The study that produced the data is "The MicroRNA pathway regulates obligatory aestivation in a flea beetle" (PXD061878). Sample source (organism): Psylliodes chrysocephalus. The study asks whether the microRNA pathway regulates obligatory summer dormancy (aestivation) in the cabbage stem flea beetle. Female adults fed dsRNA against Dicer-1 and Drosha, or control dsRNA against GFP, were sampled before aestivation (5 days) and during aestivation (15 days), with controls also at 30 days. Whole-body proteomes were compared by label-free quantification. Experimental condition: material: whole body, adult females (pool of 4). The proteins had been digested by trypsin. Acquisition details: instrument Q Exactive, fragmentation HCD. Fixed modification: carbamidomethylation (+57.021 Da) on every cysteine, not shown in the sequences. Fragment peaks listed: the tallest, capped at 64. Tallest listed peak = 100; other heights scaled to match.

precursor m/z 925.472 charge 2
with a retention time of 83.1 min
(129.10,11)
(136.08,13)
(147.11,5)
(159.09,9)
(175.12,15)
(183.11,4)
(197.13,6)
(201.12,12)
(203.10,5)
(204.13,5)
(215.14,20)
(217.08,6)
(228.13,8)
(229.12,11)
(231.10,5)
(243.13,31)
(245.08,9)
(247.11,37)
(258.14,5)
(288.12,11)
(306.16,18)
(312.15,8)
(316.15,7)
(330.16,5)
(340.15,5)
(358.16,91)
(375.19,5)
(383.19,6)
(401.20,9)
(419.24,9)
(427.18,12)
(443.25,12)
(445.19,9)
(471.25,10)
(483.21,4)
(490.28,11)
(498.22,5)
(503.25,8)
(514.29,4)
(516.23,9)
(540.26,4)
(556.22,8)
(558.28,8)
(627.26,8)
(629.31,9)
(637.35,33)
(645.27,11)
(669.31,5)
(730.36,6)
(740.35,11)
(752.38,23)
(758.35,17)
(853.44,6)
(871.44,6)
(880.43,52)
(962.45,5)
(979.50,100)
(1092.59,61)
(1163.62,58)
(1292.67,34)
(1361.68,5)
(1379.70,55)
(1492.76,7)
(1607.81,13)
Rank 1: LEDLSEAIVQDFAIMR - firm, 99%
Mods: none; Share of listed intensity explained: 79%; Backbone bonds with an ion: 14 of 15; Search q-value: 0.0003; From protein: GOLD domain-containing protein (PSYICH_LOCUS3261, A0A9P0CIH2); Species: Psylliodes chrysocephalus; Precursor neutral mass: 1848.929 Da
Interpreted peaks: 175.12 (y1); 183.11 (LS-H2O internal); 201.12 (LS internal); 215.14 (a2); 217.08 (SE internal); 228.13 (VQ internal); 229.12 (DL internal); 243.13 (b2); 245.08 (ED internal); 288.12 (SEA internal); 306.16 (y2); 316.15 (DLS internal); 330.16 (a3); 340.15 (b3-H2O); 358.16 (b3); 401.20 (LSEA internal); 419.24 (y3); 443.25 (a4); 445.19 (EDLS internal); 471.25 (b4); 490.28 (y4); 540.26 (b5-H2O); 558.28 (b5); 637.35 (y5); 669.31 (b6-H2O); 730.36 (a7); 740.35 (b7-H2O); 752.38 (y6); 758.35 (b7); 871.44 (b8); 880.43 (y7); 979.50 (y8); 1092.59 (y9); 1163.62 (y10); 1292.67 (y11); 1361.68 (y12-H2O); 1379.70 (y12); 1607.81 (y14)